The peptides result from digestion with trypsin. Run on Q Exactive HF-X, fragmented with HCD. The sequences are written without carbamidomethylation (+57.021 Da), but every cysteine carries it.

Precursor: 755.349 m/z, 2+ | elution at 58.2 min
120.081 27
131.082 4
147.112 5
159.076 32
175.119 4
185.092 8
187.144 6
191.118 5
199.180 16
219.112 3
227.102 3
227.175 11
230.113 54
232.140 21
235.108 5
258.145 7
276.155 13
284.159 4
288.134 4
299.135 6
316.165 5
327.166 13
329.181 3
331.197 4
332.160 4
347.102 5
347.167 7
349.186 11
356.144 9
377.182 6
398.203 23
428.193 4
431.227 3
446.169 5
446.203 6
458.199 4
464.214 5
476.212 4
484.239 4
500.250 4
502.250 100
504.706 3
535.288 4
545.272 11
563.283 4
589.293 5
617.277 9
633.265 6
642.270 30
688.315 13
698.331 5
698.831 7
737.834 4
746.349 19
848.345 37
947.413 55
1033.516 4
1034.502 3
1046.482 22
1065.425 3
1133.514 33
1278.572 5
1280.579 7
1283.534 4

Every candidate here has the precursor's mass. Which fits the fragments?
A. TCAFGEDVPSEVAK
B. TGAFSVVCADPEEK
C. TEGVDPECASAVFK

TGAFSVVCADPEEK (B).

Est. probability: 99%
Explained peaks: 147.112 = y(1) | 276.155 = y(2) | 502.250 = y(4) | 617.277 = y(5) | 688.315 = y(6) | 848.345 = y(7) | 947.413 = y(8) | 1046.482 = y(9) | 1133.514 = y(10) | 1280.579 = y(11) | 159.076 = b(2) | 230.113 = b(3) | 377.182 = b(4) | 464.214 = b(5) | 563.283 = b(6) | 258.145 = y(2)-H2O | 484.239 = y(4)-H2O | 446.203 = b(5)-H2O | 545.272 = b(6)-H2O | 131.082 = a(2) | 349.186 = a(4) | 535.288 = a(6) | 746.349 = prec-H2O²⁺ | 191.118 = int AF-CO | 219.112 = int AF | 227.102 = int PE | 235.108 = int FS | 347.102 = int CAD | 356.144 = int PEE | 446.169 = int VCAD | 120.081 = immonium F